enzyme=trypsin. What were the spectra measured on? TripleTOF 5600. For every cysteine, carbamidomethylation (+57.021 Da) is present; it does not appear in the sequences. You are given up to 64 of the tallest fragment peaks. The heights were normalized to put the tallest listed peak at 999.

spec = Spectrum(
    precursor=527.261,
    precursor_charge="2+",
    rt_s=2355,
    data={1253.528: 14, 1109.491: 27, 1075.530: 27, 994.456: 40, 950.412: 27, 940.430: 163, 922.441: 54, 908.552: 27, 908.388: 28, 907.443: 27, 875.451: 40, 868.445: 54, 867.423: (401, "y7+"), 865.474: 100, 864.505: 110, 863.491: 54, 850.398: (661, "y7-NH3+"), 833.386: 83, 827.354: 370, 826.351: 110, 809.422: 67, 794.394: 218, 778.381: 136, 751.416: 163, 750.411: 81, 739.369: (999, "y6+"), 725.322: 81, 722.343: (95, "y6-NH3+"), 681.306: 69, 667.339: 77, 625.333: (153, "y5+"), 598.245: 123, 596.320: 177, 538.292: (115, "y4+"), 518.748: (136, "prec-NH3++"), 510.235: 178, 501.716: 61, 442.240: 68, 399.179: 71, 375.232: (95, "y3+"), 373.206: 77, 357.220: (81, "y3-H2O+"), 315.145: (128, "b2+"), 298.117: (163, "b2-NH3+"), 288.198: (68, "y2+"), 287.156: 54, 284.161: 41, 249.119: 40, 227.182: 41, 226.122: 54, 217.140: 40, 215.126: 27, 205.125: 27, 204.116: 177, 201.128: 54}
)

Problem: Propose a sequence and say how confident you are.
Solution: WQNSYSIR [99%]

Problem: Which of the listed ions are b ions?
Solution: b2.